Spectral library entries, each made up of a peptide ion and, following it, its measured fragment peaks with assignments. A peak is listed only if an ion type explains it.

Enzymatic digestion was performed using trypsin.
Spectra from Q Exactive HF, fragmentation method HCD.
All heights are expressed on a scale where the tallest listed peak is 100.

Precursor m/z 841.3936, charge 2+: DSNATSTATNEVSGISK
129.10/30.0 = y1-H2O
147.11/30.9 = y1
175.07/34.4 = a2
234.15/72.4 = y2
317.11/68.1 = b3
343.16/32.6 = internal NEV
388.15/98.5 = b4
404.25/35.3 = y4
491.28/94.5 = y5
833.44/27.6 = y8
934.49/52.8 = y9
1005.52/60.2 = y10
1106.57/56.1 = y11
1175.58/29.4 = y12-H2O
1193.60/100.0 = y12
1294.64/63.3 = y13
1295.65/72.0 = y13 iso1
Estimated probability: 0.99